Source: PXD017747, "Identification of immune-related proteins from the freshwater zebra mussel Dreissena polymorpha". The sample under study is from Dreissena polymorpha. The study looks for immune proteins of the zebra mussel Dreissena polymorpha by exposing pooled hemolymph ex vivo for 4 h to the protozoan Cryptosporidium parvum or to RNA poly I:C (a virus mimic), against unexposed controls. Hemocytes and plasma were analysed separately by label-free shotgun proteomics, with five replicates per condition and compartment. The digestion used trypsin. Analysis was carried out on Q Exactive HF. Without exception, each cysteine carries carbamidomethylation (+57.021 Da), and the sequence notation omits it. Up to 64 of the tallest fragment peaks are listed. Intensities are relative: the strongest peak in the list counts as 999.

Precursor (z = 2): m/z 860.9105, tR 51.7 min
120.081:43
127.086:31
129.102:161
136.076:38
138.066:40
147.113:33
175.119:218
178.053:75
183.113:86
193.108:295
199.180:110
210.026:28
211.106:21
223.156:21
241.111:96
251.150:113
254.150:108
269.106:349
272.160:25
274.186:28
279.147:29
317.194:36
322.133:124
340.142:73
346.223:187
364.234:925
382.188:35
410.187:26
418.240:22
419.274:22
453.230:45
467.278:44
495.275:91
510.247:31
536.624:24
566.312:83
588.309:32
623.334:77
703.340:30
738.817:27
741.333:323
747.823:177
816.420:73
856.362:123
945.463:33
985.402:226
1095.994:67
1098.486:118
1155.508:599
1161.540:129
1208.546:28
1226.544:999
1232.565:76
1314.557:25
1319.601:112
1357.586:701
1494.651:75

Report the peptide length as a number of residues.
Residues: 15.

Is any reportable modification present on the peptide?
Modifications to report: none.

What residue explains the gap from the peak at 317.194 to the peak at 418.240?
The match is threonine (T): gap 101.046, residue mass 101.048.

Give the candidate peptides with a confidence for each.
LLHMAGIEDCYTAAR
Confidence: near certain

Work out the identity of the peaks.
immonium Y: 136.076
y1: 175.119
a2: 199.180
internal LH-CO: 223.156
internal HM-CO: 241.111
internal LH: 251.150
internal HM: 269.106
y3: 317.194
internal HMA: 340.142
b3-H2O: 346.223
b3: 364.234
internal LHM: 382.188
y4: 418.240
internal LHMA: 453.230
a4: 467.278
b4: 495.275
b5: 566.312
b6: 623.334
y13-H2O²⁺: 738.817
y6: 741.333
y13²⁺: 747.823
y7: 856.362
y8: 985.402
y9: 1098.486
y10: 1155.508
y11-H2O: 1208.546
y11: 1226.544
y12: 1357.586
y13: 1494.651